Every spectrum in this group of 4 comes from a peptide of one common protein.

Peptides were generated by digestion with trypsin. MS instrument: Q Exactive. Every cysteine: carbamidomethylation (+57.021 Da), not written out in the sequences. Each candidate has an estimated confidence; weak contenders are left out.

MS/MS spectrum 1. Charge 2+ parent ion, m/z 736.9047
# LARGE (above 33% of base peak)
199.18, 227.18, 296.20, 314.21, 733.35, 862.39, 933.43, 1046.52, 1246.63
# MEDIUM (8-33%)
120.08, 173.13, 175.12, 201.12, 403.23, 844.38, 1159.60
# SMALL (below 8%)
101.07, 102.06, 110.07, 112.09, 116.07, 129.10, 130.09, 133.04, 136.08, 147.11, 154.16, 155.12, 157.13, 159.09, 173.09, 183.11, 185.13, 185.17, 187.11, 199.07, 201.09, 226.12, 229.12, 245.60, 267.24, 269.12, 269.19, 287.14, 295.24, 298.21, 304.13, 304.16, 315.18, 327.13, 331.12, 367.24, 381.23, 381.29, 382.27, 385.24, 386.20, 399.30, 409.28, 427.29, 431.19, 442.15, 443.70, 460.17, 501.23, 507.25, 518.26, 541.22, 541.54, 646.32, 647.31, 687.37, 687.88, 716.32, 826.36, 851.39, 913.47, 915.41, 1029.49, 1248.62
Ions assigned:
mz,ion
175.12,y1 +R
304.16,y2 +E
403.23,y3 +V
518.26,y4 +D
646.32,y5 +Q
733.35,y6 +S
862.39,y7 +E
933.43,y8 +A
1046.52,y9 +L
1159.60,y10 +L
1246.63,y11 +S
227.18,b2 +LL
314.21,b3 +S
427.29,b4 +L
287.14,y2-17
386.20,y3-17
501.23,y4-17
716.32,y6-17
844.38,y7-18
1029.49,y9-17
296.20,b3-18
409.28,b4-18
199.18,a2
399.30,a4
157.13,internal-LA-28
173.09,internal-AE-28
173.13,internal-LS-28
183.11,internal-LS-18
185.13,internal-LA
201.09,internal-AE
201.12,internal-LS
229.12,internal-VE
298.21,internal-LLA
331.12,internal-SQD
385.24,internal-SLLA
460.17,internal-ESQD
101.07,Imm-Q
102.06,Imm-E
112.09,Imm-R-17
Hits:
- LLSLLAESQDVER, 99%

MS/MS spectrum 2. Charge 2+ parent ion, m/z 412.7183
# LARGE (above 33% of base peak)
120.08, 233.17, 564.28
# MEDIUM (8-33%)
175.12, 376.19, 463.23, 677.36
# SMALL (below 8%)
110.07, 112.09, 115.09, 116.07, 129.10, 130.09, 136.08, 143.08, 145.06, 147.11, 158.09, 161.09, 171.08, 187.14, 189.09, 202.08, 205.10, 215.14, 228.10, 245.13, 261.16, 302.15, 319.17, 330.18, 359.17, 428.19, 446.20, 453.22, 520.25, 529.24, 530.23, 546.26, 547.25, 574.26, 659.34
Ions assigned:
mz,ion
175.12,y1 +R
319.17,y3 +GS
376.19,y4 +G
463.23,y5 +S
564.28,y6 +T
677.36,y7 +L
261.16,b2 +FL
158.09,y1-17
245.13,y2-17
302.15,y3-17
359.17,y4-17
446.20,y5-17
546.26,y6-18
659.34,y7-18
330.18,y7-18(2+)
233.17,a2
145.06,internal-SG
161.09,internal-TS-28
171.08,internal-TS-18
187.14,internal-LT-28
189.09,internal-TS
202.08,internal-SGG
215.14,internal-LT
112.09,Imm-R-17
120.08,Imm-F
Hits:
- FLTSGGSR, 99%

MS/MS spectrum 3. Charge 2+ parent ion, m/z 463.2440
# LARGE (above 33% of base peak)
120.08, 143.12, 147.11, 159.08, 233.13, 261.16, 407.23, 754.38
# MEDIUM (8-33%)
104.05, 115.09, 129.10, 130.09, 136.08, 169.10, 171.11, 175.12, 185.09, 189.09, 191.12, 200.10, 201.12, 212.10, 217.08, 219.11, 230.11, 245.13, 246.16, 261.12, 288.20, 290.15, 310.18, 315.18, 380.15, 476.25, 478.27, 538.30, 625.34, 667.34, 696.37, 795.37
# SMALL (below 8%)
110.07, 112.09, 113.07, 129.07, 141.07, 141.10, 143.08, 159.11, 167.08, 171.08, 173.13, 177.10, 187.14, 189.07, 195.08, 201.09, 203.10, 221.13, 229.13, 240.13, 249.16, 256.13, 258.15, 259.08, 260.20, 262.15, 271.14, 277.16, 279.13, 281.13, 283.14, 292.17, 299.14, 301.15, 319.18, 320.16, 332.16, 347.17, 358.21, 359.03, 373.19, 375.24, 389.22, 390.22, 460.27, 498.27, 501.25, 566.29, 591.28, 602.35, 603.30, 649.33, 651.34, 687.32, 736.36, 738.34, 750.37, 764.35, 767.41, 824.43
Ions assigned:
mz,ion
147.11,y1 +K
310.18,y2 +Y
407.23,y3 +P
478.27,y4 +A
625.34,y5 +F
696.37,y6 +A
767.41,y7 +A
824.43,y8 +G
159.08,b2 +TG
230.11,b3 +A
301.15,b4 +A
129.10,y1-18
130.09,y1-17
292.17,y2-18
389.22,y3-18
141.07,b2-18
212.10,b3-18
283.14,b4-18
501.25,b6-18
200.10,internal-GAA
290.15,internal-AAF
332.16,internal-APY
347.17,internal-GAAF
120.08,Imm-F
136.08,Imm-Y
Hits:
- TGAAFAPYK, 99%
Probable co-eluting peptide: MGFDTEAR, 2+, precursor 463.71. Ions: y1 175.12, b2 189.07, y2 246.16, y4 476.25, y5 591.28, y6 738.34, y7 795.37

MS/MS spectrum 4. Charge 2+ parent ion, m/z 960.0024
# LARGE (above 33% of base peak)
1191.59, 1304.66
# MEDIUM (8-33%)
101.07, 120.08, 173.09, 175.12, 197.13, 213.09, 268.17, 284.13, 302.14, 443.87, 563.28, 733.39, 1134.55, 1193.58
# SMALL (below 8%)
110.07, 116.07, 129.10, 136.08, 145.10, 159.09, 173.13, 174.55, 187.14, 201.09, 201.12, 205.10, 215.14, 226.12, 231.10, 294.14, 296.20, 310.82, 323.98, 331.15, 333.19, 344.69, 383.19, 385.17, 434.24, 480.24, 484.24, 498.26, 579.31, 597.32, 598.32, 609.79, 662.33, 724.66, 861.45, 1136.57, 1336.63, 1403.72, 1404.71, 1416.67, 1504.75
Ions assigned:
mz,ion
175.12,y1 +R
333.19,y3 +AS
434.24,y4 +T
563.28,y5 +E
733.39,y7 +AV
861.45,y8 +Q
1134.55,y10 +CL
1191.59,y11 +G
1304.66,y12 +L
1403.72,y13 +V
1504.75,y14 +T
215.14,b2 +LT
197.13,b2-18
268.17,b3-18
498.26,b5-18
597.32,b6-18
187.14,a2
145.10,internal-TA-28
173.09,internal-TA
173.13,internal-TV-28
201.09,internal-AE
201.12,internal-TV
213.09,internal-ET-18
231.10,internal-ET
284.13,internal-TAE-18
302.14,internal-TAE
331.15,internal-LGC
101.07,Imm-Q
Hits:
- LTAETVLGCLQAVETASR, 99%

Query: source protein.
Oligopeptidase F (HMPREF9195_00828, A0AA87NN43, Treponema medium).

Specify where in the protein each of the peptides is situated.
LTAETVLGCLQAVETASR (57-74), TGAAFAPYK (139-147), LLSLLAESQDVER (168-180), FLTSGGSR (563-570).

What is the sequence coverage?
48 of 610 residues, which is 8%.